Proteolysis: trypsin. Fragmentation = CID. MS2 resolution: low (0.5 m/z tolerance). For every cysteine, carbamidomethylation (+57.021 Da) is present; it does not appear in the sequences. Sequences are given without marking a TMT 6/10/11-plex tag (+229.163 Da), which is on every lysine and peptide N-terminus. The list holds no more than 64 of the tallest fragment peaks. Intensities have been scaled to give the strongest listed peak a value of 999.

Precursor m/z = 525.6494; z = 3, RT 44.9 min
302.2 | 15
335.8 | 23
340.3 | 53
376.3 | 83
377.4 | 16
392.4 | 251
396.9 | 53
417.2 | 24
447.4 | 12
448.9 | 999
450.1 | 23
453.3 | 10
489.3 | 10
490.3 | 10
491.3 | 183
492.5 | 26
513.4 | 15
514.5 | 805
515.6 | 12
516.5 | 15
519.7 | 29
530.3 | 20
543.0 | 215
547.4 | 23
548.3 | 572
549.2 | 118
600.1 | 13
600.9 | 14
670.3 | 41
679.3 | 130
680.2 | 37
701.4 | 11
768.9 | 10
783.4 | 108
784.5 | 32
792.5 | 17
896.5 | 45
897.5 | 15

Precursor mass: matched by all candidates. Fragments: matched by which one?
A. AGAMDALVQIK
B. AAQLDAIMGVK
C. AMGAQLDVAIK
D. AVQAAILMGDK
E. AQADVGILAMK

(D)
Totals of matched b and y ions: 2 for A, 1 for B, 2 for C, 11 for D and 1 for E.

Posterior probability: 99%
Interpreted peaks: b5²⁺ 335.8, y4²⁺ 340.3, y1 376.3, y1 M+1 377.4, b6²⁺ 392.4, y5²⁺ 396.9, b7²⁺ 448.9, y2 491.3, y2 M+1 492.5, b8²⁺ 514.5, p-H2O³⁺ 519.7, y3-H2O 530.3, b9²⁺ 543.0, y3 548.3, y3 M+1 549.2, b5 670.3, y4 679.3, y4 M+1 680.2, b6 783.4, b6 M+1 784.5, y5 792.5, b7 896.5, b7 M+1 897.5